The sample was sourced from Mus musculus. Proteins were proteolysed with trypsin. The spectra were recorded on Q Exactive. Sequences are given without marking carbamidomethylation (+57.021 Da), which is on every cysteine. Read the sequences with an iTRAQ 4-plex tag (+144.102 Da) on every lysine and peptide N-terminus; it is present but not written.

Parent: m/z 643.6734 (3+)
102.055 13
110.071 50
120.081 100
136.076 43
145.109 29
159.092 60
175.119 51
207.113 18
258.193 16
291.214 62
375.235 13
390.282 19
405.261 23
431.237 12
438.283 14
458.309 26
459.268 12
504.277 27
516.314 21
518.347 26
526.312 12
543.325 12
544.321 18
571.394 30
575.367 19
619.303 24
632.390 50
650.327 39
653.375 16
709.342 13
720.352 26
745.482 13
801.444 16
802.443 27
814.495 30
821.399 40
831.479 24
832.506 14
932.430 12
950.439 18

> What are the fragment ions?
175.119 [y1+ +R]; 375.235 [y3+ +SL]; 504.277 [y4+ +E]; 619.303 [y5+ +D]; 720.352 [y6+ +T]; 821.399 [y7+ +T]; 950.439 [y8+ +E]; 258.193 [b1+ +L]; 405.261 [b2+ +F]; 518.347 [b3+ +I]; 575.367 [b4+ +G]; 632.390 [b5+ +G]; 832.506 [b7+ +LS]; 932.430 [y8-H2O+]; 814.495 [b7-H2O+]; 102.055 [E immonium]; 120.081 [F immonium]; 145.109 [tag ion]

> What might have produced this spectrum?
LFIGGLSFETTDESLR
Certainty: very high, 99%

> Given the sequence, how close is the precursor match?
The computed m/z is 643.6744; the error is therefore -1.5 ppm.